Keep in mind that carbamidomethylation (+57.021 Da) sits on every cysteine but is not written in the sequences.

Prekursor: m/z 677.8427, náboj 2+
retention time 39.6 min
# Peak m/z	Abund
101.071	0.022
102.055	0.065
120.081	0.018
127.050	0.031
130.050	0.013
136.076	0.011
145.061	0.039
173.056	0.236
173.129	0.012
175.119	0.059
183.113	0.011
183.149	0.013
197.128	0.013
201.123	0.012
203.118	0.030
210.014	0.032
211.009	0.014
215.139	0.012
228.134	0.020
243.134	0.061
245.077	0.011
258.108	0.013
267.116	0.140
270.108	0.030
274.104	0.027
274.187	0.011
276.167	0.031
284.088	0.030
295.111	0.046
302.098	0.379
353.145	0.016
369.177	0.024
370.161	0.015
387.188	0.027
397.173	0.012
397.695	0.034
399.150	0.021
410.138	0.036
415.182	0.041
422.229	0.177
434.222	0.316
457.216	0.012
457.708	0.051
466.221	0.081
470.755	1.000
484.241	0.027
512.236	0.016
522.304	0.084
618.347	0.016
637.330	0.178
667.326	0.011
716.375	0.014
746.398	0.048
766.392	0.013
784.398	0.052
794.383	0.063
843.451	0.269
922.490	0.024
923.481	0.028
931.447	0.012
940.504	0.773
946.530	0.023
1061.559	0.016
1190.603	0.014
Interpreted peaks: y1 = 175.12, y2 = 274.19, y7 = 746.40, y8 = 843.45, y8²⁺ = 422.23, y9 = 940.50, y9²⁺ = 470.76, b2 = 173.06, b3 = 302.10, b4 = 415.18, b5 = 512.24, y9-NH3 = 923.48, b3-H2O = 284.09, b4-H2O = 397.17, a2 = 145.06, a3 = 274.10, a4 = 387.19, a5 = 484.24, int EL-CO = 215.14, int EL = 243.13, int DE = 245.08, imm. E = 102.06
Interpretation: GDELPPGANMVVR
Estimated confidence: 0.99
Chemical formula: C57H95N17O19S
Calculated mass: 1353.6711 Da
Bond coverage: 7 of 12
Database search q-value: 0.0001
Protein: DNA-directed RNA polymerase subunit beta (rpoB, P77965)
Location: 795-807
Organism: Synechocystis sp.
Measured neutral mass: 1353.671 Da

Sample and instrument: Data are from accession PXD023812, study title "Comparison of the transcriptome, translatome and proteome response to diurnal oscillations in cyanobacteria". Species sampled: Synechocystis sp. PCC 6803 substr. GT-I. Protease used: trypsin. Instrument: Q Exactive HF; fragmentation: HCD.